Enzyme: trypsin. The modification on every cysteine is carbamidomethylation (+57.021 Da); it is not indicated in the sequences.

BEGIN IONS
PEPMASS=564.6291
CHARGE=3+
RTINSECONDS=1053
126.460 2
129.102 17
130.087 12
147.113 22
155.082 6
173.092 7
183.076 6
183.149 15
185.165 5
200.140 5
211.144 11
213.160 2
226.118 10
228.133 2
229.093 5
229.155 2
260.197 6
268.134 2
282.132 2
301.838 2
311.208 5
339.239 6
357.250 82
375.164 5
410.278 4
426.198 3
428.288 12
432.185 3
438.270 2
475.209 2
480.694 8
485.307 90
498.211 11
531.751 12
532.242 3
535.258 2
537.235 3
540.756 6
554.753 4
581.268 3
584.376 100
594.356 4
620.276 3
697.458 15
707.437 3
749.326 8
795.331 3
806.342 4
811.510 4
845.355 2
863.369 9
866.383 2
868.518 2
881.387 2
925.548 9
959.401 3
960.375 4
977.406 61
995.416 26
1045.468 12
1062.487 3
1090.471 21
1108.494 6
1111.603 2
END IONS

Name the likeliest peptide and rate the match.
EAKDHGEGGNIVGAPLK - 99%

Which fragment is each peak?
y6+ (584.376) | y5+ (485.307) | y3+ (357.250) | b10-H2O+ (977.406) | b10+ (995.416) | y1+ (147.113) | y1-H2O+ (129.102) | PL-CO internal (183.149) | y7+ (697.458) | y1-NH3+ (130.087) | y4+ (428.288) | PL internal (211.144) | b10++ (498.211) | GAP internal (226.118) | y10+ (925.548) | b9-H2O+ (863.369) | b7-H2O+ (749.326) | a2+ (173.092) | b11+ (1108.494) | y2+ (260.197) | y3-H2O+ (339.239) | b2-H2O+ (183.076) | AK internal (200.140) | GGN internal (229.093) | b7-H2O++ (375.164) | IV-CO internal (185.165) | b8-H2O+ (806.342) | b11++ (554.753) | y4-H2O+ (410.278) | y8+ (811.510) | b6-H2O+ (620.276) | b4-H2O+ (426.198) | b5+ (581.268) | b9-H2O++ (432.185) | b5-H2O++ (282.132) | NI internal (228.133) | y9+ (868.518) | y12+ (1111.603) | IV internal (213.160)

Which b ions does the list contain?
b5, b10 and b11.